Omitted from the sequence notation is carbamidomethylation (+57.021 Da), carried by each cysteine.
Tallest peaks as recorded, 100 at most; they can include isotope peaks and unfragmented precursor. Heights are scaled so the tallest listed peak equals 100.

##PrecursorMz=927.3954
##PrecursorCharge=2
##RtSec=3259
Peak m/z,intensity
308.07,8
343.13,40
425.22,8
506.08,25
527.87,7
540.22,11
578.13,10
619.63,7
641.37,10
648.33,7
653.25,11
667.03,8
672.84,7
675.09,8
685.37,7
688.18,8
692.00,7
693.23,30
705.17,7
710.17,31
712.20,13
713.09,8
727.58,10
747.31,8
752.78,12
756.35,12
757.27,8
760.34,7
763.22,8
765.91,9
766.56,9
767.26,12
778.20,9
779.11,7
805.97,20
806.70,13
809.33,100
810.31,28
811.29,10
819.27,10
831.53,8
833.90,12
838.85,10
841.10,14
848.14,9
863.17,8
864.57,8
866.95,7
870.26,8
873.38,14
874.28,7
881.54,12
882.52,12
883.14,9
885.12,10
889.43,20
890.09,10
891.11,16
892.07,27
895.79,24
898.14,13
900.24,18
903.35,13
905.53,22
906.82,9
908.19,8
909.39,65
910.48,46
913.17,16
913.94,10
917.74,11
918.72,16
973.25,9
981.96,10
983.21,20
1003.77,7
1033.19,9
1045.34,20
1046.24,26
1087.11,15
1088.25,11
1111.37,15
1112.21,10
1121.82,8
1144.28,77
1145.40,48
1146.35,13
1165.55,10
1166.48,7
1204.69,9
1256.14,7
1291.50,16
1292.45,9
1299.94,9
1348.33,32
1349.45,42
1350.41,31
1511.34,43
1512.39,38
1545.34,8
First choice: NEVYGFGYDPATDDYK (99%)
Modifications: none
Bond coverage: 12 of 15
Precursor neutral mass: 1852.776 Da
Fragment assignments: 343.13 b3 | 425.22 y3 | 506.08 b4 | 540.22 y4 | 641.37 y5 | 692.00 b6-H2O | 693.23 b6-NH3 | 710.17 b6 | 712.20 y6 | 756.35 y13++ | 767.26 b7 | 805.97 y14++ | 809.33 y7 | 810.31 y7 isotope | 870.26 y15++ | 913.17 b8-NH3 | 1045.34 b9 | 1144.28 y10 | 1145.40 y10 isotope | 1291.50 y11 | 1292.45 y11 isotope | 1348.33 y12 | 1511.34 y13 | 1512.39 y13 isotope

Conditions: The digest was prepared with trypsin. Tandem mass spectra were obtained by CID. The fragment scans are low resolution (about ±0.5 m/z).